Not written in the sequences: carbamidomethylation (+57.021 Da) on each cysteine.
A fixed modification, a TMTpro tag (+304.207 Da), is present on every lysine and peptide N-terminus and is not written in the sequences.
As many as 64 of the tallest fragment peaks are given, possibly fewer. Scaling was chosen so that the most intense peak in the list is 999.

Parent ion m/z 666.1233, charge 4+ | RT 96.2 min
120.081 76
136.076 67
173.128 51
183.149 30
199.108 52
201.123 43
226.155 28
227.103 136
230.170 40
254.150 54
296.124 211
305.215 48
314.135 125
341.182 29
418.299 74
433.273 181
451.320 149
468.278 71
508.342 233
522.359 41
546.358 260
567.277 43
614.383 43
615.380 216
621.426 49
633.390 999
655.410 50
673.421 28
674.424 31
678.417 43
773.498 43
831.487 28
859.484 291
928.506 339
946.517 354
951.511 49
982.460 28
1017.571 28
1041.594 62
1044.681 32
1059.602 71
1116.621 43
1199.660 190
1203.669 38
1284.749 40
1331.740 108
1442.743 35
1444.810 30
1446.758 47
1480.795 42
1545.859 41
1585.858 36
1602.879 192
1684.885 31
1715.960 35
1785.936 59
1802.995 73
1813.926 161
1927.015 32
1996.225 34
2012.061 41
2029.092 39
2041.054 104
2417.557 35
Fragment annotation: 120.08 imm(F); 173.13 int(LS-CO); 199.11 int(PE-CO); 201.12 int(LS); 227.10 int(PE); 296.12 int(SPE-H2O); 305.22 intact tag; 314.14 int(SPE); 433.27 b1; 451.32 y1; 508.34 y2; 546.36 b2; 615.38 b3-H2O; 621.43 y3; 633.39 b3; 831.49 a5; 859.48 b5; 928.51 b6-H2O; 946.52 b6; 1041.59 b7-H2O; 1059.60 b7; 1116.62 b8; 1199.66 b9-H2O; 1203.67 y8; 1444.81 y10; 1545.86 y11; 1585.86 y12-NH3; 1602.88 y12; 1715.96 y13; 1785.94 a14; 1803.00 y14; 1813.93 b14; 1927.02 b15; 2012.06 y16-NH3; 2029.09 y16; 2041.05 b16
Ranking:
1. QLSPESLGTLQFGELNLGK with a sodium ion in place of a proton (+21.982 Da) (unlocalised) (prob. 90%)
Neutral mass: 2660.464 Da

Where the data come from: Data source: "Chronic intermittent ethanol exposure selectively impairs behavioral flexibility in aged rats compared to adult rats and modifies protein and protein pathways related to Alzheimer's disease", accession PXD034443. The sample comes from Rattus norvegicus. Conditions of this sample: material: hippocampus; time: young adult (8 weeks old at start); tmt mix: ethanol gavage and water gavage rats; fraction: 10. Proteins were cut into peptides with trypsin. Tandem mass spectra were obtained on Q Exactive HF.